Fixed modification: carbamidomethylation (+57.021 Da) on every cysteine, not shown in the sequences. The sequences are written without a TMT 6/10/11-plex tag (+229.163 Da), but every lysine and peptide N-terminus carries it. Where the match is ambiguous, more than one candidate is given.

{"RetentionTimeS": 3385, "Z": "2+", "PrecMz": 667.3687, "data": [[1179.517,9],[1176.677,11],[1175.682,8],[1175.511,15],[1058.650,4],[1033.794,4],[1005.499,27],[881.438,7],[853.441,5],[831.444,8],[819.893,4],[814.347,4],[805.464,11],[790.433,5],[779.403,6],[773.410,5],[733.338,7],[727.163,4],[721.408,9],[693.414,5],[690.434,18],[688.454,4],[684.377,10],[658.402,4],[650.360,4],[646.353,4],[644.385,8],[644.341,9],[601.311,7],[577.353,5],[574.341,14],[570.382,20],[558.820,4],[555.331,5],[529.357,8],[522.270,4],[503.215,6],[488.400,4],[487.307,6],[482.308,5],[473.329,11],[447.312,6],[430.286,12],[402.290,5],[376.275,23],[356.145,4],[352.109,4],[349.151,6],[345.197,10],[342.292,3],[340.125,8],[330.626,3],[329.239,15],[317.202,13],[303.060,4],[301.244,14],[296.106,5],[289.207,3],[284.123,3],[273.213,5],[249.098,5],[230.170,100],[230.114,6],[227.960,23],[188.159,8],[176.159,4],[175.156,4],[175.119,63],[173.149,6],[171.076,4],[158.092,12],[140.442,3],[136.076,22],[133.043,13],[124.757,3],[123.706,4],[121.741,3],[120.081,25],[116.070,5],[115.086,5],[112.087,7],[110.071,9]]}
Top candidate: VPEEFVTQR
Posterior probability: 0.95
Calculated mass: 1332.7241 Da
Error: -0.9 ppm
Share of listed intensity explained: 38%
Bonds covered: 5 of 8
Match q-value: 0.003
Neutral mass: 1332.723 Da
Stretches of unproven order: P2-E3, V6-Q8
Ion assignments:
112.087,imm(R-NH3)
120.081,imm(F)
158.092,y1-NH3
175.119,y1
230.170,cleaved tag
301.244,a1
329.239,b1
356.145,internal-PEE
503.215,internal-PEEF
555.331,b3
650.360,y5
684.377,b4
779.403,y6
831.444,b5
1005.499,y8

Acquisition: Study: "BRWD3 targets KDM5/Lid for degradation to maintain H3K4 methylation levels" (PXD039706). The sample was sourced from Drosophila melanogaster. Sample details: material: embryos; time: 18-24 h after egg laying; extract: anti-HA immunoprecipitation; mixed conditions: BRWD3-HA IP and Oregon-R control IP, 3 replicates each. Digestion of the proteins employed trypsin. Peptides were fragmented with HCD and the spectra were recorded on Orbitrap Fusion.